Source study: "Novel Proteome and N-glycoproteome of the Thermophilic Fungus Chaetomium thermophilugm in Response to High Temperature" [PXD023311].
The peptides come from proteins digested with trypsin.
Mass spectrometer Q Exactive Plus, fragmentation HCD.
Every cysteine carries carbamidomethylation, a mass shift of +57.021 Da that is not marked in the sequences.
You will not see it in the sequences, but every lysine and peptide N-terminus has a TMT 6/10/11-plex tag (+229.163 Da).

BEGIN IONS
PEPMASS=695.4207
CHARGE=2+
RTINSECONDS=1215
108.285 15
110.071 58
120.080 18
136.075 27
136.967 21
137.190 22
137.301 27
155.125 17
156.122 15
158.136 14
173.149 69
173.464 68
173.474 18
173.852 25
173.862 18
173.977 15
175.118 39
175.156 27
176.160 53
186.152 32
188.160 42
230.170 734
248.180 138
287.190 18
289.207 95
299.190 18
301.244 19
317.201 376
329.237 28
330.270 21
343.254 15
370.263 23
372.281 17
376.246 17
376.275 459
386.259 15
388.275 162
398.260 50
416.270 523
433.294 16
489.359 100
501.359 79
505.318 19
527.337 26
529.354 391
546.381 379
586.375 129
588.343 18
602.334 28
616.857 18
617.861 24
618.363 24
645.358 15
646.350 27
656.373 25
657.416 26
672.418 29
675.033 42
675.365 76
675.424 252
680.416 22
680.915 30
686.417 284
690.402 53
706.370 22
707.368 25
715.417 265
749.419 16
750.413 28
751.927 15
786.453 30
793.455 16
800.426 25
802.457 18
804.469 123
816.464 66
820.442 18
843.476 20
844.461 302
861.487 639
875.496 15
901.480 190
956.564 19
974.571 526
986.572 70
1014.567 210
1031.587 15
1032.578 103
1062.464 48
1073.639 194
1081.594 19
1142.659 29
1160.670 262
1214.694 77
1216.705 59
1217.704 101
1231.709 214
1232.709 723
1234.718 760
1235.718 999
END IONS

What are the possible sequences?
1. SVLGEEGLK: 99%

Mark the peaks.
230.17 (tag ion) | 289.21 (a1) | 317.20 (b1) | 376.28 (y1) | 388.28 (a2) | 398.26 (b2-H2O) | 416.27 (b2) | 489.36 (y2) | 501.36 (a3) | 529.35 (b3) | 546.38 (y3) | 586.38 (b4) | 657.42 (y4-H2O) | 675.42 (y4) | 686.42 (parent-H2O++) | 715.42 (b5) | 786.45 (y5-H2O) | 804.47 (y5) | 816.46 (a6) | 843.48 (y6-H2O) | 844.46 (b6) | 861.49 (y6) | 901.48 (b7) | 956.56 (y7-H2O) | 974.57 (y7) | 986.57 (a8) | 1014.57 (b8) | 1073.64 (y8)

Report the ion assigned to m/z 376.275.
At m/z 376.275: y1, corresponding to the last residue (K), charge 1+.

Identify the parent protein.
Amidophosphoribosyltransferase (CTHT_0062440, G0SE51, Chaetomium thermophilum), residues 296 to 304.

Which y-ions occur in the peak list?
y1, y2, y3, y4, y5, y6, y7 and y8.

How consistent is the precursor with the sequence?
By calculation the m/z is 695.4213, which means an error of -0.9 ppm.